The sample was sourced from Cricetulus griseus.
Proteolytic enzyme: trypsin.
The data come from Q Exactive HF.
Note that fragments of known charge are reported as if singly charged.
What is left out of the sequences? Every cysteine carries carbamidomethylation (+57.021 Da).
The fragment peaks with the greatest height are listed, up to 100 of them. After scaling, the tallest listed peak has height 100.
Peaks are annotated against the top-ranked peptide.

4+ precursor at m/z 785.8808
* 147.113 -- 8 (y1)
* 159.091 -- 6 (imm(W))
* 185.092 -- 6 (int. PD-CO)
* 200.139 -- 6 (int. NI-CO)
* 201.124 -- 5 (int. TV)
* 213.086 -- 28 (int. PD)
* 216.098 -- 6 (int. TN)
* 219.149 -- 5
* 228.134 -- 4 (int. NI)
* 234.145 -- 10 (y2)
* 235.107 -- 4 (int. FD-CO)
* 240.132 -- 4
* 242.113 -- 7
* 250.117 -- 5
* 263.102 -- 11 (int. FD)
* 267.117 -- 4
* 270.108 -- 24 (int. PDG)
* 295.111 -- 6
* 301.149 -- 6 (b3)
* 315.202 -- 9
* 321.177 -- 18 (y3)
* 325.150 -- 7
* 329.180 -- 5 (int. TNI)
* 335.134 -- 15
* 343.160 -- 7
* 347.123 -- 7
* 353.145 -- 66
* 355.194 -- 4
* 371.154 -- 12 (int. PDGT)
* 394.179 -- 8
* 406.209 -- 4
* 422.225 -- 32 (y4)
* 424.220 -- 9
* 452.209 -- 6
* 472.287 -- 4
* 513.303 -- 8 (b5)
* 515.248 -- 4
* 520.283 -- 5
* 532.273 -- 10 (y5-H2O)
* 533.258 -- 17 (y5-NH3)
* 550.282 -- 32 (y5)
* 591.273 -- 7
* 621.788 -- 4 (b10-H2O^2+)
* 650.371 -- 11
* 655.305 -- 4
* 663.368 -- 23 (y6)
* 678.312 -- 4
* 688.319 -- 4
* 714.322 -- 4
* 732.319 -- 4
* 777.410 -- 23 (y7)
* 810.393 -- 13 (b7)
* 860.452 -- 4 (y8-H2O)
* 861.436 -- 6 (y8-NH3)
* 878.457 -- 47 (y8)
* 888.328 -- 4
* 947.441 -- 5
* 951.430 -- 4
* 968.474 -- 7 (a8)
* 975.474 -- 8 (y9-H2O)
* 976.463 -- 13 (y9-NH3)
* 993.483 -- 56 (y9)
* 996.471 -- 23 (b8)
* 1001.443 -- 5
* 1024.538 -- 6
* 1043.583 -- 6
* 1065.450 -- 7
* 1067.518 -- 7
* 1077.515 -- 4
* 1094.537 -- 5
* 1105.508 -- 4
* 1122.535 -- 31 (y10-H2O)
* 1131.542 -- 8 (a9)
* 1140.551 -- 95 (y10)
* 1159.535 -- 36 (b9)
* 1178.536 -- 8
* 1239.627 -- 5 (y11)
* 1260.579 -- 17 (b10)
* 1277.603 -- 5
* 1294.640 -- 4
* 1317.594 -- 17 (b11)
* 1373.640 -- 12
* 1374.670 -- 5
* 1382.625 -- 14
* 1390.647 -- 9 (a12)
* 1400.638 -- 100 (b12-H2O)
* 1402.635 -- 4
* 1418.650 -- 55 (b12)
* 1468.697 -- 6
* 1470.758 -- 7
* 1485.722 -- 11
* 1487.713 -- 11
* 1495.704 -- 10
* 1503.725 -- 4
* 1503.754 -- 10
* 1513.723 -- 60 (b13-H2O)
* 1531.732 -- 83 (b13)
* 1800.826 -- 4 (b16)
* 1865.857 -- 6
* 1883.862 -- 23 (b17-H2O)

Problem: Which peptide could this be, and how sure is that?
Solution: KGDIVHCWYTGTLPDGTVFDTNIQTSSK, 99%